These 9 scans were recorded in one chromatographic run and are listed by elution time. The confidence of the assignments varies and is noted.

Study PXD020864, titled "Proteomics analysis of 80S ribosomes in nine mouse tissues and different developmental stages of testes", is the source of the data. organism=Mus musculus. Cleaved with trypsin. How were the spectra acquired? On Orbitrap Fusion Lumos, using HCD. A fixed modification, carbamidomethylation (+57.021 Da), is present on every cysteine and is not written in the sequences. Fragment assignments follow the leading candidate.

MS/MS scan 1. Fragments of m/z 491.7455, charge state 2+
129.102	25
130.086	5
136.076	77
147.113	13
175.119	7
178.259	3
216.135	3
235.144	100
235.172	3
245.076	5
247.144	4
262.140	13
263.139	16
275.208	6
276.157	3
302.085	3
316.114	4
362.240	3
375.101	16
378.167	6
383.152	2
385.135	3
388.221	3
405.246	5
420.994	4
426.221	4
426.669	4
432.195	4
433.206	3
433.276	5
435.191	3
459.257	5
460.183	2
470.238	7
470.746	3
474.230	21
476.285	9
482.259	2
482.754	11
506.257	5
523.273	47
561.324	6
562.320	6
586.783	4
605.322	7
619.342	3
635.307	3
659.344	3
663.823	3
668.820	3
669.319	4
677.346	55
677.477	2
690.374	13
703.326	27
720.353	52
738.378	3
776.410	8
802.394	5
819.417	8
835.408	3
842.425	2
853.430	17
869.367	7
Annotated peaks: {"y1": 147.113, "y3": 405.246, "y4": 476.285, "y5": 605.322, "y6": 720.353, "y7": 819.417, "b2": 263.139, "b3": 378.167, "y1-H2O": 129.102, "y1-NH3": 130.086, "y3-NH3": 388.221, "y4-NH3": 459.257, "y6-NH3": 703.326, "y7-NH3": 802.394, "a2": 235.144, "int DE": 245.076, "int DEA": 316.114, "Imm-Y": 136.076}
Sequence: YVDEASK(carb)K
Probability correct: 75%
Could also be: another sequence or form (confidence 25%)
Measured neutral mass: 981.476 Da

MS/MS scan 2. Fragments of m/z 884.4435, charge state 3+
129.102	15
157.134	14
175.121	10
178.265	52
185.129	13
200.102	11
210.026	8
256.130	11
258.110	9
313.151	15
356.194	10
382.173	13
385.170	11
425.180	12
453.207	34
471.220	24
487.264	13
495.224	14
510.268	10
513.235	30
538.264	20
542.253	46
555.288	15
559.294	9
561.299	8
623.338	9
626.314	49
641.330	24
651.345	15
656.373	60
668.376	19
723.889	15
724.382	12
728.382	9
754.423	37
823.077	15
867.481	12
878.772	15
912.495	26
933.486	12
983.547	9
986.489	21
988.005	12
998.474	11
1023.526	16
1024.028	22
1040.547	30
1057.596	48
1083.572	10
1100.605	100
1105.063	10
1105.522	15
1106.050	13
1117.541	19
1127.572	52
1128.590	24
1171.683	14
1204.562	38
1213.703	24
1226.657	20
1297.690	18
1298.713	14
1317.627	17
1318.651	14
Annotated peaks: {"y1": 175.121, "y6": 656.373, "y9": 986.489, "y10": 1117.541, "y11": 1204.562, "y12": 1317.627, "y18²⁺": 988.005, "y19²⁺": 1023.526, "y20²⁺": 1105.063, "b2": 185.129, "b8": 933.486, "b13²⁺": 723.889, "a2": 157.134, "y19²⁺ isotope": 1024.028}
Sequence: LAEQYAKENGTKLSMTNDPLEAAR via the M+1 peak
Probability correct: 85%
Could also be: another sequence or form (confidence 15%)
Formula: C112H184N32O40S | Measured neutral mass: 2650.309 Da (M+1 peak)

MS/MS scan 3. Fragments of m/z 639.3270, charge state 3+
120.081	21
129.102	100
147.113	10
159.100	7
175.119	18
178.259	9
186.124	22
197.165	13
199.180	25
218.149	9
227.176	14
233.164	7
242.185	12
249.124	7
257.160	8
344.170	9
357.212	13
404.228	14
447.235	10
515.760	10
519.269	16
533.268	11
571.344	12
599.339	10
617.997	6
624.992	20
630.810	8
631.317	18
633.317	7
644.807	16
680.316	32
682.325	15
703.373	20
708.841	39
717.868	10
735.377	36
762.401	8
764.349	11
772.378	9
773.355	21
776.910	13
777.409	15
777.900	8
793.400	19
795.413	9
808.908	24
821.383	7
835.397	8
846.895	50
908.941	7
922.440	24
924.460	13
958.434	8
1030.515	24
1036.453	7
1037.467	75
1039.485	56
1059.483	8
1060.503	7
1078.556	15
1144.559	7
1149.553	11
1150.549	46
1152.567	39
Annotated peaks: {"y1": 147.113, "y2": 218.149, "y7": 821.383, "y8": 958.434, "y9": 1059.483, "y13²⁺": 735.377, "y14²⁺": 808.908, "b4": 447.235, "b6": 631.317, "y1-H2O": 129.102, "y13-CH4SO²⁺": 703.373, "y14-CH4SO²⁺": 776.910, "b10-NH3": 1078.556, "b13-H2O²⁺": 717.868, "precursor-CH4SO³⁺": 617.997, "precursor-H2O³⁺": 633.317, "Imm-F": 120.081, "y14-CH4SO²⁺ isotope": 777.409}
Sequence: (carb)-AGKFPSLLTHNENM(ox)VAK
Probability correct: 70%
Could also be: AGK(carb)FPSLLTHNENM(ox)VAK (confidence 15%); another sequence or form (confidence 15%)
The site of the modification is ambiguous.
Measured neutral mass: 1914.959 Da

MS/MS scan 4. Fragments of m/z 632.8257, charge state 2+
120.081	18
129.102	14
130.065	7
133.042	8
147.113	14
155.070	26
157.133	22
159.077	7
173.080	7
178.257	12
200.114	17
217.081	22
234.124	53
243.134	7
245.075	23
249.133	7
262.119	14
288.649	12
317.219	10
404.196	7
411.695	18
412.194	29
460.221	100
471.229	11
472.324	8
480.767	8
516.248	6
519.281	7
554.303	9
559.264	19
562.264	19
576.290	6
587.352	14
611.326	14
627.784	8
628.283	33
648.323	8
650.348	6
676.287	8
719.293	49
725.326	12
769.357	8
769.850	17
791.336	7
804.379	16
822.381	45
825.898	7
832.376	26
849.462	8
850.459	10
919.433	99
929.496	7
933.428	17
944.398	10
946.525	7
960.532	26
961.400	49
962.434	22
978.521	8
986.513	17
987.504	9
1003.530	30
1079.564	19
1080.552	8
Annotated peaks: {"y4": 472.324, "y5": 587.352, "y9": 1003.530, "b2": 262.119, "y8-NH3": 929.496, "y9-NH3": 986.513, "a2": 234.124, "Imm-F": 120.081}
Sequence: NFGGMK(carb)DLIAR
Probability correct: 35%
Could also be: another sequence or form (confidence 65%)
Measured neutral mass: 1263.637 Da

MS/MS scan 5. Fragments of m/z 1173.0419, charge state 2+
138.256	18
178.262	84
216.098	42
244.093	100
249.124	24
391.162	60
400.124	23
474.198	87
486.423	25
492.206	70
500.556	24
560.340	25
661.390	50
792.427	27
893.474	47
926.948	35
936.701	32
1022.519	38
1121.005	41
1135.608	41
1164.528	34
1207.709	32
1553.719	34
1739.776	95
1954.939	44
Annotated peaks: {"y5": 560.340, "y6": 661.390, "y7": 792.427, "y8": 893.474, "y9": 1022.519, "y10": 1135.608, "y13": 1553.719, "y15": 1739.776, "y16²⁺": 926.948, "b2": 244.093, "b3": 391.162, "b4": 492.206, "b4-H2O": 474.198, "a2": 216.098, "int FT": 249.124}
Sequence: NEFTLGEECELETMTGEKVK via the M+1 peak
Probability correct: 99%
Formula: C98H158N24O38S2 | Measured neutral mass: 2344.069 Da (M+1 peak)

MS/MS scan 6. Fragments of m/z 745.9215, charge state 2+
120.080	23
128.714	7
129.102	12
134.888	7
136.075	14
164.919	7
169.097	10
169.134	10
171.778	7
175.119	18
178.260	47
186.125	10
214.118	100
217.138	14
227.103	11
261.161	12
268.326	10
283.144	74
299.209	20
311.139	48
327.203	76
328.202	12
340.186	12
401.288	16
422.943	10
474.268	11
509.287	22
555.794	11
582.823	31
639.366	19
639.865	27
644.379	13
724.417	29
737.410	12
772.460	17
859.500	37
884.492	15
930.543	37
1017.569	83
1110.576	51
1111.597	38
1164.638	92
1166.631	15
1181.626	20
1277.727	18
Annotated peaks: {"y1": 175.119, "y3": 401.288, "y5": 644.379, "y7": 859.500, "y8": 930.543, "y9": 1017.569, "y9²⁺": 509.287, "y10": 1164.638, "y10²⁺": 582.823, "y11": 1277.727, "y11²⁺": 639.366, "b2": 214.118, "b3": 327.203, "b4": 474.268, "a2": 186.125, "a3": 299.209, "precursor-NH3²⁺": 737.410, "int LF": 261.161, "Imm-F": 120.080, "y11²⁺ isotope": 639.865}
Sequence: (carb)-GLLFSASKQDLLR
Probability correct: 85%
Could also be: another sequence or form (confidence 15%)
Formula: C66H111N19O20 | Precursor error: +2.1 ppm | Measured neutral mass: 1489.828 Da

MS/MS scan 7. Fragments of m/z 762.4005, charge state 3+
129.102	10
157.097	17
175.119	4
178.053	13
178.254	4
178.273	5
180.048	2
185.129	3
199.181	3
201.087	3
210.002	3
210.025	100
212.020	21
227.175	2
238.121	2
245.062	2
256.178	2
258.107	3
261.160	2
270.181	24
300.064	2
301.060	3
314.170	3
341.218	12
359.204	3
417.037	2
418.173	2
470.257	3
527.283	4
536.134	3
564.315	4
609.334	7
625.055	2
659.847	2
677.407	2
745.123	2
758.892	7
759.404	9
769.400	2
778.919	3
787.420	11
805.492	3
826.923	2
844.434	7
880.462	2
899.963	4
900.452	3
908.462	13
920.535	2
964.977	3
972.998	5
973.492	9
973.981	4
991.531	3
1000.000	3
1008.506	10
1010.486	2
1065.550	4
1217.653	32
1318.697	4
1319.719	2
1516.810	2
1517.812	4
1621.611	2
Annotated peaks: {"y1": 175.119, "y4": 564.315, "y5": 677.407, "y6": 805.492, "y7": 920.535, "y10": 1217.653, "y10²⁺": 609.334, "y11": 1318.697, "y11²⁺": 659.847, "y13": 1516.810, "y13²⁺": 758.892, "y14²⁺": 787.420, "y15²⁺": 844.434, "y17²⁺": 908.462, "y18²⁺": 972.998, "y19²⁺": 1008.506, "b1": 157.097, "b2": 270.181, "b3": 341.218, "b4": 470.257, "b5": 527.283, "b19²⁺": 991.531, "y17-NH3²⁺": 899.963, "y19-NH3²⁺": 1000.000, "a1": 129.102, "int IA": 185.129, "int AE": 201.087, "int AEG": 258.107, "int IF": 261.160, "int IAE": 314.170, "y18²⁺ isotope": 973.492, "y13 isotope": 1517.812}
Sequence: (carb)-IIAEGANGPTTPEADKIFLER
Probability correct: 85%
Could also be: another sequence or form (confidence 15%)
Formula: C100H161N27O34 | Precursor error: +4.3 ppm | Measured neutral mass: 2284.180 Da

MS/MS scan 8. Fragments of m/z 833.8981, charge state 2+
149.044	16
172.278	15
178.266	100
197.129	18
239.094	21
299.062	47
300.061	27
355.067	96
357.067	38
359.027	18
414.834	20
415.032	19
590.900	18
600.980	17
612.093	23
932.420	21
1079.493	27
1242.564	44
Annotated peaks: {"y7": 932.420, "y8": 1079.493, "y9": 1242.564}
Sequence: IDPVYFDDNWLNR
Probability correct: 90%
Formula: C77H107N19O23 | Precursor error: +1.8 ppm | Measured neutral mass: 1665.782 Da

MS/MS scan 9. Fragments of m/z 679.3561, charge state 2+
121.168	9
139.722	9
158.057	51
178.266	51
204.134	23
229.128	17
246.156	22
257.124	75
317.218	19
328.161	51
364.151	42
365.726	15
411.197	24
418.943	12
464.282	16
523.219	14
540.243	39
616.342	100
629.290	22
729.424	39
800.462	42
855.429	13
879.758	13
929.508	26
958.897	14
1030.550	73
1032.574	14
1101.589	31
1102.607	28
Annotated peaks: {"y2": 246.156, "y6": 616.342, "y7": 729.424, "y8": 800.462, "y9": 929.508, "y10": 1030.550, "y11": 1101.589, "b1": 158.057, "b2": 257.124, "b3": 328.161, "b6": 629.290, "b4-H2O": 411.197, "b5-H2O": 540.243, "a2": 229.128}
Sequence: (carb)-NVATEALGALEAR
Probability correct: 90%
Formula: C56H96N18O21 | Precursor error: -1.5 ppm | Measured neutral mass: 1356.698 Da